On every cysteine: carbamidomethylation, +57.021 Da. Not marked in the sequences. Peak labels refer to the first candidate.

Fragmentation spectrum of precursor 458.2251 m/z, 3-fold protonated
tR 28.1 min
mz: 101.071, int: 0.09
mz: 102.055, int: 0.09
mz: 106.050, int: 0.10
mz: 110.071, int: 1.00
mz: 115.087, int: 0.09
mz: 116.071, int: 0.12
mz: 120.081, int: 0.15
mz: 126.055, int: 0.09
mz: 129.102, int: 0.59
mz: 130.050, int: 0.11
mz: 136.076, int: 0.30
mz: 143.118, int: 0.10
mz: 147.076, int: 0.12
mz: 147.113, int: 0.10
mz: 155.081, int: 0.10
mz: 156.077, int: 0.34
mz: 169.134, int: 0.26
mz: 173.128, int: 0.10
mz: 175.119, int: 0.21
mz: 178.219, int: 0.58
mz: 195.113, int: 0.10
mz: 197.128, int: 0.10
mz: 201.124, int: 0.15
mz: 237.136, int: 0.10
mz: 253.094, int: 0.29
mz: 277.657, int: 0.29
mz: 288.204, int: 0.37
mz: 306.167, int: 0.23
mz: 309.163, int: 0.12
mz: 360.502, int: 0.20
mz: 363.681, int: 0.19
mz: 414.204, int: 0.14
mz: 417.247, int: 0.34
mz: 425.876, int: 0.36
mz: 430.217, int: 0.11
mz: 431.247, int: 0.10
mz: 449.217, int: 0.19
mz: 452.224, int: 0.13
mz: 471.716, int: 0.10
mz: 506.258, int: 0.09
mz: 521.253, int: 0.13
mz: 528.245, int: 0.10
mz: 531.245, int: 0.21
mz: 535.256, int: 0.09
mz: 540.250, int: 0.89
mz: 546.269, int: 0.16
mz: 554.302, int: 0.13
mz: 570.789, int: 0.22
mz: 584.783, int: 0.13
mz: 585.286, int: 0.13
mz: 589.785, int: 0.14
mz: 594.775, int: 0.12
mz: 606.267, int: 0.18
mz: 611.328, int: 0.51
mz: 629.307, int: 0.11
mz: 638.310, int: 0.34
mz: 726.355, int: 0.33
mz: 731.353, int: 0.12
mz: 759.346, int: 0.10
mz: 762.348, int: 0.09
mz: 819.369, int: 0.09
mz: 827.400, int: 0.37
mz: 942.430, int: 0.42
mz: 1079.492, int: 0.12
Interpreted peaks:
175.119 y1 +R
288.204 y2 +L
417.247 y3 +E
554.302 y4 +H
277.657 y4(2+)
611.328 y5 +G
306.167 y5(2+)
726.355 y6 +D
363.681 y6(2+)
827.400 y7 +T
414.204 y7(2+)
942.430 y8 +D
471.716 y8(2+)
1079.492 y9 +H
540.250 y9(2+)
360.502 y9(3+)
589.785 y10(2+) +V
638.310 y11(2+) +P
425.876 y11(3+)
195.113 b2 +PP
431.247 b4 +VH
546.269 b5 +D
762.348 b7 +TD
819.369 b8 +G
531.245 y9-18(2+)
629.307 b6-18
452.224 precursor-18(3+)
169.134 int. PV-28
197.128 int. PV
237.136 int. VH
253.094 int. HD
449.217 int. PVHD
102.055 E immonium
110.071 H immonium
Ranked matches: {"PPVHDTDGHELR": 0.99}
PTMs: none
Chemical formula: C58H89N19O20
Monoisotopic mass: 1371.6531 Da
Error: +0.3 ppm
Taxon: Hordeum vulgare
Precursor neutral mass: 1371.653 Da
Order not fixed by the main ion series: none

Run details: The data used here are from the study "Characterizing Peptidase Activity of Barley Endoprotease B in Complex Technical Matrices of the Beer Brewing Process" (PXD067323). The study covers Hordeum vulgare subsp. vulgare and Komagataella phaffii. The peptides under study were measured in the absence of a protease digestion step. Mass spectrometer: Orbitrap Fusion Lumos. Fragmentation method: HCD.